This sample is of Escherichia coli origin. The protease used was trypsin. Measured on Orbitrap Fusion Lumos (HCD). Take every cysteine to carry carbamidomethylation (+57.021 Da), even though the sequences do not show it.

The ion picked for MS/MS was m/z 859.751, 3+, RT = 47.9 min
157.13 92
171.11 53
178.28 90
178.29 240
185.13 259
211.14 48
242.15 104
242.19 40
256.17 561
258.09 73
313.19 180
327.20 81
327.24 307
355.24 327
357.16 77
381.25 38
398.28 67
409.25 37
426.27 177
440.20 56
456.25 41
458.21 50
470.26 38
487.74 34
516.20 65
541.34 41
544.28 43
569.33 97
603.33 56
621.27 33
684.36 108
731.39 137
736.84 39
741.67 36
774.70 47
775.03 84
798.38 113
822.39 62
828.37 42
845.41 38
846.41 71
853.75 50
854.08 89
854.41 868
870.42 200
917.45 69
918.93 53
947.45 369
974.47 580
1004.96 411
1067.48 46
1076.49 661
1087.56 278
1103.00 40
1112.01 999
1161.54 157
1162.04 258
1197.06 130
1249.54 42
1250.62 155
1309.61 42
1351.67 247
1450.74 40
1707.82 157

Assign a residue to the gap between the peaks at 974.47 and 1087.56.
The interval measures 113.09 and matches leucine or isoleucine (L/I), residue mass 113.08.

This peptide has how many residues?
The peptide is 25 residues long.

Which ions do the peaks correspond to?
157.13 a2; 171.11 int(AV); 185.13 b2; 242.15 int(AAV); 256.17 b3; 258.09 int(PC); 313.19 int(AAVA); 327.24 a4; 355.24 b4; 357.16 int(PCV); 398.28 a5; 409.25 y3; 426.27 b5; 458.21 int(PCVT); 487.74 y10^2; 541.34 a6; 544.28 y11^2; 569.33 b6; 603.33 y5; 621.27 int(PCVTY); 684.36 b7; 731.39 y7; 774.70 y22^3; 775.03 y22^3+i; 798.38 y23^3; 845.41 y16-18^2; 846.41 y8; 853.75 precursor-18^3; 854.08 precursor-17^3; 854.41 y16^2; 870.42 b9; 917.45 y9; 918.93 y17^2; 947.45 y18^2; 974.47 y10; 1004.96 y19^2; 1067.48 y20-18^2; 1076.49 y20^2; 1087.56 y11; 1103.00 y21-18^2; 1112.01 y21^2; 1161.54 y22^2; 1162.04 y22^2+i; 1197.06 y23^2; 1250.62 y12; 1309.61 b13-18; 1351.67 y13; 1450.74 y14; 1707.82 y16

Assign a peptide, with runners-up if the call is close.
IAAVAE[Methyl]DGEPCVTYIGADGAGHYVK (fairly high, 90%)